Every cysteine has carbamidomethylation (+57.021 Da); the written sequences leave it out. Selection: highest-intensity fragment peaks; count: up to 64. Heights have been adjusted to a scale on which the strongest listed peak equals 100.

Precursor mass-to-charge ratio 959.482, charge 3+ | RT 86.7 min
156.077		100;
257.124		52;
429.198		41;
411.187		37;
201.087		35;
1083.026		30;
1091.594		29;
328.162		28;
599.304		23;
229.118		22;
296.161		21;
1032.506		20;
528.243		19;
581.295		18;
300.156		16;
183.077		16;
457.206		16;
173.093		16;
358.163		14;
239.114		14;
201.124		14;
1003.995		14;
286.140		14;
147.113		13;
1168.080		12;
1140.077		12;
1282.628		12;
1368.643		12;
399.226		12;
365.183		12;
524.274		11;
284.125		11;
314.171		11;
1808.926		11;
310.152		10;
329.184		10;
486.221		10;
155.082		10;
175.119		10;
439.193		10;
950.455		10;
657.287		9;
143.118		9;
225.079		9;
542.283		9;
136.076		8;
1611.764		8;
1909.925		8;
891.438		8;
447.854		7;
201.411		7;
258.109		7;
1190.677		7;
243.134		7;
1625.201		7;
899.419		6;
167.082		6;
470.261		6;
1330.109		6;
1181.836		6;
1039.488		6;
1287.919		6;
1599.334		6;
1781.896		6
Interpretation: EALDLGITGPEGIEISRPEELEAEATH [probable]
Modified residues: none
Molecular formula: C123H198N32O47
Monoisotopic mass: 2875.4087 Da
Backbone bonds with an ion: 17 of 26
Protein's organism: Homo sapiens
Precursor neutral mass: 2875.424 Da
Residues whose order the peaks leave open: E1-A2, E11-I15, S16-E19, E20-L21
Matched peaks: 156.077 y1 | 257.124 y2 | 328.162 y3 | 457.206 y4 | 528.243 y5 | 657.287 y6 | 899.419 y8 | 1368.643 y12 | 1909.925 y17 | 1003.995 y18++ | 1032.506 y19++ | 1083.026 y20++ | 1168.080 y22++ | 201.087 b2 | 314.171 b3 | 429.198 b4 | 542.283 b5 | 599.304 b6 | 239.114 y2-H2O | 310.152 y3-H2O | 439.193 y4-H2O | 183.077 b2-H2O | 296.161 b3-H2O | 411.187 b4-H2O | 524.274 b5-H2O | 581.295 b6-H2O | 173.093 a2 | 155.082 internal GP | 201.124 internal IS | 229.118 internal LD | 243.134 internal IE | 284.125 internal GPE | 286.140 internal DLG | 300.156 internal ALD | 329.184 internal GITG | 399.226 internal LDLG

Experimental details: Taxonomy: Homo sapiens. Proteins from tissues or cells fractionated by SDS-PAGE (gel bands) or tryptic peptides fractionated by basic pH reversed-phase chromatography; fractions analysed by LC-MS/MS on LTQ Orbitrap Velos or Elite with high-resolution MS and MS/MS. Sample details: clinical group: histologically normal; time: fetal; material: brain; extract: basic reversed-phase peptide fractionation; method: basic reversed-phase fractionation, LTQ Orbitrap Elite; fraction: 01. For these spectra the fragmentation method was HCD.